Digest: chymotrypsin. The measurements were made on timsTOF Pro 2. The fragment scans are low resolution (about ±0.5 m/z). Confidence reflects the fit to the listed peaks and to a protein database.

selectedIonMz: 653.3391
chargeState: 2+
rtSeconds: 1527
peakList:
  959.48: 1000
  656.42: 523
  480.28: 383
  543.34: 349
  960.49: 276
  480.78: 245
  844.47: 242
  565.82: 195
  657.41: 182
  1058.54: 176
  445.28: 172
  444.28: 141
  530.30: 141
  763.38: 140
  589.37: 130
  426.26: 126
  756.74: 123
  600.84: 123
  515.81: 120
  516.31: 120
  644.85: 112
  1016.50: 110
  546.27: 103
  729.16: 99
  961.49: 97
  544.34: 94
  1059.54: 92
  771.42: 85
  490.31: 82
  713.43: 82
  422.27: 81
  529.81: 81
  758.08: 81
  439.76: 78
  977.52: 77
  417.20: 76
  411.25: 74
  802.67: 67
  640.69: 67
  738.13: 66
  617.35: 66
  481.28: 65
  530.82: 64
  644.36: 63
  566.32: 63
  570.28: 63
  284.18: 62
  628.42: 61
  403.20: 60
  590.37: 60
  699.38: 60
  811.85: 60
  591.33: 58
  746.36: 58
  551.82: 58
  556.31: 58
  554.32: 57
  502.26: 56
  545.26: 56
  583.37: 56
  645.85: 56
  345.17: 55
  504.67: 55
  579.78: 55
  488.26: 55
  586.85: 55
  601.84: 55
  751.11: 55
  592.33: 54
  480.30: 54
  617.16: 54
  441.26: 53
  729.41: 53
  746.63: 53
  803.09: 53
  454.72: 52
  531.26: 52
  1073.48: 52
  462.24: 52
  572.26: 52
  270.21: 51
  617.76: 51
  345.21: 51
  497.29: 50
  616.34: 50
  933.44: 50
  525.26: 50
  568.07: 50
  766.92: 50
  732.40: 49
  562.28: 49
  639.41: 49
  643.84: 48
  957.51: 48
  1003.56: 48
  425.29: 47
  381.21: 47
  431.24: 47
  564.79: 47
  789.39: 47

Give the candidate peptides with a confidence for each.
TDKVVIGMDVAAS - 0.99

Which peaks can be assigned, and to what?
345.17 → b3
426.26 → b4-H2O
444.28 → b4
462.24 → y5
480.28 → b9 2+
525.26 → b5-H2O
529.81 → b10 2+
543.34 → b5
544.34 → b5 M+1
600.84 → b12 2+
639.41 → b6-NH3
656.42 → b6
657.41 → b6 M+1
713.43 → b7
763.38 → y8
844.47 → b8
959.48 → b9
960.49 → b9 M+1
961.49 → y10
1058.54 → b10
1059.54 → b10 M+1

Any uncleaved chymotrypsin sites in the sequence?
The peptide contains none.

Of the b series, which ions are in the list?
b3, b4, b5, b6, b7, b8, b9, b10 and b12.